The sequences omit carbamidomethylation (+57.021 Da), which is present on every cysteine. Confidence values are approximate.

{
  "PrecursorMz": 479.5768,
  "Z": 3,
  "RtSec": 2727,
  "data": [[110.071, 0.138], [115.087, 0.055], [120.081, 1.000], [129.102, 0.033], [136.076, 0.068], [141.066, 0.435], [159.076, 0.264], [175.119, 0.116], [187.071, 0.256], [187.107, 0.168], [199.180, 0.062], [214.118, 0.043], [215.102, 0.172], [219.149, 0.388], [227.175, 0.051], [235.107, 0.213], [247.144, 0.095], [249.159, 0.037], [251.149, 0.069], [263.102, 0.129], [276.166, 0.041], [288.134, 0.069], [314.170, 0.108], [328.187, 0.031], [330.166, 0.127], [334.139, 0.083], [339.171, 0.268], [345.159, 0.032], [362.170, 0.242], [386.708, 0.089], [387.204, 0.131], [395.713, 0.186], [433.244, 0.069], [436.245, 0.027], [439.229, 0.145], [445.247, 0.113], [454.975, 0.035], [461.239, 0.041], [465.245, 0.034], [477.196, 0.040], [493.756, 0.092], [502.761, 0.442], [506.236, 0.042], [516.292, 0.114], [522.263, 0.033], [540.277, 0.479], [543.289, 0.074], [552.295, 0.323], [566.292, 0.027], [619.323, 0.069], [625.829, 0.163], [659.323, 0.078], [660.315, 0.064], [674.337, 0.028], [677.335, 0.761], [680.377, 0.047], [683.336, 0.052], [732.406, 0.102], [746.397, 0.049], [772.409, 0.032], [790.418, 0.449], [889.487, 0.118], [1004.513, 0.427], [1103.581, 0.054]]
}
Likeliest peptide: ADFVDVLHTYTR
Confidence: 99%
PTMs: none
Theoretical neutral mass: 1435.7096 Da
Precursor error: -0.7 ppm
Matched intensity: 86%
Bond coverage: 11 of 11
Order taken from the database: none
Matched peaks: imm H 110.071; imm F 120.081; imm Y 136.076; a2 159.076; y1 175.119; b2 187.071; int(VD-CO) 187.107; int(VD) 215.102; int(FV-CO) 219.149; int(DF-CO) 235.107; int(FV) 247.144; int(LH) 251.149; int(DF) 263.102; y2 276.166; int(VDV) 314.170; int(DVL) 328.187; y5-H2O++ 330.166; b3 334.139; y5++ 339.171; int(DFV) 362.170; y6-H2O++ 386.708; y6-NH3++ 387.204; y6++ 395.713; y7-H2O++ 436.245; y3 439.229; y7++ 445.247; int(FVDV) 461.239; int(DVLH) 465.245; int(DFVD) 477.196; y8-H2O++ 493.756; y8++ 502.761; y4-H2O 522.263; y4 540.277; y9-H2O++ 543.289; y9++ 552.295; y10++ 625.829; y5-H2O 659.323; y5-NH3 660.315; y11-H2O++ 674.337; y5 677.335; y11++ 683.336; y6-H2O 772.409; y6 790.418; y7 889.487; y8 1004.513; y9 1103.581

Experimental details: The sample was taken from Homo sapiens. Spectra were acquired by HCD fragmentation.